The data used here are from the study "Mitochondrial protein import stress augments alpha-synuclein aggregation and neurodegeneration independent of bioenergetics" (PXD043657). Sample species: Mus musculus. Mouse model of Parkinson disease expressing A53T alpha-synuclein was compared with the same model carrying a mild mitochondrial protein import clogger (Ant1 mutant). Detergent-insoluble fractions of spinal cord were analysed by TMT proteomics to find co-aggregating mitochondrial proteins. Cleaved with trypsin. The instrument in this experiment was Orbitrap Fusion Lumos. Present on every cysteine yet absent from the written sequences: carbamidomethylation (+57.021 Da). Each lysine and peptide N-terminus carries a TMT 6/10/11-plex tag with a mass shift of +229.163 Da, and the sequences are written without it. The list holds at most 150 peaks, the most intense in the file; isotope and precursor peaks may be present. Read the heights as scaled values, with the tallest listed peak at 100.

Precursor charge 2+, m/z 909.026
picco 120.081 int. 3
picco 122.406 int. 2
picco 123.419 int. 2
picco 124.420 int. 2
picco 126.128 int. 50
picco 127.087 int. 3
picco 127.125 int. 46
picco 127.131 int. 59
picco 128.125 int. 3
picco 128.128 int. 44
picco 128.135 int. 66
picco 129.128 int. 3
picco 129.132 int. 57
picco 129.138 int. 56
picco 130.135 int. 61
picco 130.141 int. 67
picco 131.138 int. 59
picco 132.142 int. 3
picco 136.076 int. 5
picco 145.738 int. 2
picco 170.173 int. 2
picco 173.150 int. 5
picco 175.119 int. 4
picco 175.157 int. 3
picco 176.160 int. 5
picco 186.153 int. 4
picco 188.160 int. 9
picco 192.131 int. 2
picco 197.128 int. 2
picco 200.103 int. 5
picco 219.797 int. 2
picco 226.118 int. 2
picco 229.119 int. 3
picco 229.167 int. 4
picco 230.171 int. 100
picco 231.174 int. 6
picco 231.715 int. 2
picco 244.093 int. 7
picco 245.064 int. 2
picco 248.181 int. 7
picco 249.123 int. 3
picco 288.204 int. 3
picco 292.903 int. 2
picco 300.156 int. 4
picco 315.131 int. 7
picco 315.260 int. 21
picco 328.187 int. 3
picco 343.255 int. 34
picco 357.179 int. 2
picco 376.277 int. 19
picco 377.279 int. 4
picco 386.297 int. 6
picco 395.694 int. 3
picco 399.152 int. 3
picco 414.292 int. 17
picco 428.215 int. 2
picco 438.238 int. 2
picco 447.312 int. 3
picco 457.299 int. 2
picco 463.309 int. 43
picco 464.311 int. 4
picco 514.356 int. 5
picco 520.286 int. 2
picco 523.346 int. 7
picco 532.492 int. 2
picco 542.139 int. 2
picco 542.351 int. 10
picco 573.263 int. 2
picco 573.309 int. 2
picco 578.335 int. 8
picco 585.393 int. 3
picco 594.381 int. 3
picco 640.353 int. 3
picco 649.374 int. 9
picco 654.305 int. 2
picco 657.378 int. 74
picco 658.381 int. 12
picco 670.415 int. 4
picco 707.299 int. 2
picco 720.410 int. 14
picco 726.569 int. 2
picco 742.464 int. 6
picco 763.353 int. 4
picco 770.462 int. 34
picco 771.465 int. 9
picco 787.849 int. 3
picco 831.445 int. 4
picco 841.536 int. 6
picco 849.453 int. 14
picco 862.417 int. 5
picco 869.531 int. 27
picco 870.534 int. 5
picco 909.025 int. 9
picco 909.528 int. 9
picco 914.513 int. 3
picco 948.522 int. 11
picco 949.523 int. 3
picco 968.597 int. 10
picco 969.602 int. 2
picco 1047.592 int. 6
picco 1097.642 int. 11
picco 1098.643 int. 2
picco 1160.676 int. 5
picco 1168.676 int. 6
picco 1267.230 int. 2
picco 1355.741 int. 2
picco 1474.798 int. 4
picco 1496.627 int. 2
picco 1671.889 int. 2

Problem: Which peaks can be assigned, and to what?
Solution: 230.171 tag ion | 657.378 b(4) | 130.141 tag reporter | 128.135 tag reporter | 130.135 tag reporter | 127.131 tag reporter | 131.138 tag reporter | 129.132 tag reporter | 129.138 tag reporter | 126.128 tag reporter | 127.125 tag reporter | 128.128 tag reporter | 463.309 y(2) | 343.255 b(1) | 770.462 b(5) | 869.531 b(6) | 315.260 a(1) | 376.277 y(1) | 414.292 b(2) | 720.410 y(5) | 849.453 y(6) | 658.381 b(4) isotope | 948.522 y(7) | 1097.642 b(8) | 542.351 b(3) | 968.597 b(7) | 909.528 precursor++ isotope | 909.025 precursor++ | 649.374 y(4) | 771.465 b(5) isotope | 578.335 y(3) | 315.131 AQD internal | 244.093 QD internal | 386.297 a(2) | 231.174 tag ion isotope | 841.536 a(6) | 1168.676 b(9) | 1047.592 y(8) | 742.464 a(5) | 514.356 a(3) | 1160.676 y(9) | 870.534 b(6) isotope | 200.103 AQ internal | 1474.798 y(12) | 464.311 y(2) isotope | 300.156 VEA internal | 831.445 y(6)-H2O | 377.279 y(1) isotope | 229.119 DL internal | 129.128 tag reporter | 640.353 b(4)-NH3 | 949.523 y(7) isotope | 128.125 tag reporter | 328.187 DLV internal | 132.142 tag reporter isotope | 1098.643 b(8) isotope | 357.179 QDL internal | 969.602 b(7) isotope | 428.215 AQDL internal

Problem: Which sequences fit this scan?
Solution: LAQDLVVEAADSK (confident)

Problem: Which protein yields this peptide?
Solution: Dystonin (Dst, Q91ZU6), residues 5055 to 5067.

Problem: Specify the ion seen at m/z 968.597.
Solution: The identity of the m/z 968.597 peak is b(7): the first 7 residues (LAQDLVV), charge 1+.

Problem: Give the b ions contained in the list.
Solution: b1, b2, b3, b4, b5, b6, b7, b8 and b9.

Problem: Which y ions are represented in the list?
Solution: y1, y2, y3, y4, y5, y6, y7, y8, y9 and y12.